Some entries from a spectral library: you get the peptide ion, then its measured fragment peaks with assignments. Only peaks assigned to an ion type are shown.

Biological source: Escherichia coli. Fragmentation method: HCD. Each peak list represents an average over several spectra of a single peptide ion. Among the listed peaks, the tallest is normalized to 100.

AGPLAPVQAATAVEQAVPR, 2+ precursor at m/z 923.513
BEGIN PEAKS
175.120; 14 "y1"
226.121; 13 "b3"
272.174; 64 "y2"
311.210; 13 "a4"
325.189; 6 "internal-PVQ"
339.205; 13 "b4"
371.243; 15 "y3"
382.248; 18 "a5"
410.243; 24 "b5"
699.381; 5 "y6"
798.438; 7 "y7"
869.495; 6 "y8"
970.534; 11 "y9"
1041.573; 13 "y10"
1112.619; 14 "y11"
1240.677; 13 "y12"
1436.794; 100 "y14"
1507.841; 10 "y15"
END PEAKS
How sure: very high, 99%